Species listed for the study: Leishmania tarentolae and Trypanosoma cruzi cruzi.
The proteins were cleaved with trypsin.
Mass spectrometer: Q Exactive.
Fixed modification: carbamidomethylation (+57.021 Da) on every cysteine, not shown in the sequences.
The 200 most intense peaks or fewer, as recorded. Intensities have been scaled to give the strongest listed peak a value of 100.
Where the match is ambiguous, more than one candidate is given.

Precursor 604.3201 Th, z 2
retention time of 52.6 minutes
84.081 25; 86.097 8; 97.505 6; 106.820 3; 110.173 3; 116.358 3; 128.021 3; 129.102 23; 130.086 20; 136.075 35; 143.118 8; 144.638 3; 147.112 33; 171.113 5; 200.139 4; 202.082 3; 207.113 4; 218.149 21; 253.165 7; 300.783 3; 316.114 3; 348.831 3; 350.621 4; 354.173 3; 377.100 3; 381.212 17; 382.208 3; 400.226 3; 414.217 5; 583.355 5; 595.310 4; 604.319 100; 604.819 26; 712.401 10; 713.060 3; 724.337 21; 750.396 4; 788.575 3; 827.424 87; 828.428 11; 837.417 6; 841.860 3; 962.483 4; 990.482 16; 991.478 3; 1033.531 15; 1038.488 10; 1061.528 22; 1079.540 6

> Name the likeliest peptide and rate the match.
IREIAEDYAK
Assignment confidence: almost certain

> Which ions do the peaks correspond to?
parent++: 604.32
b7: 827.42
imm. Y: 136.08
y1: 147.11
parent++ M+1: 604.82
imm. K-NH3: 84.08
y1-H2O: 129.10
b9: 1061.53
y2: 218.15
y1-NH3: 130.09
y3: 381.21
b8: 990.48
a9: 1033.53
b7 M+1: 828.43
b6: 712.40
imm. L/I: 86.10
b2-NH3: 253.17
b7++: 414.22
b5: 583.36
y2-H2O: 200.14
parent-H2O++: 595.31
b8 M+1: 991.48
internal AED: 316.11
b3-NH3: 382.21

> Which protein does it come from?
Uncharacterized protein (ECC02_003325, A0A7J6YAK2, Trypanosoma cruzi), residues 1066 to 1075 (shared; other genes: 3).

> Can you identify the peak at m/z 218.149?
The peak at m/z 218.149 is y2: the last 2 residues (AK), charge 1+.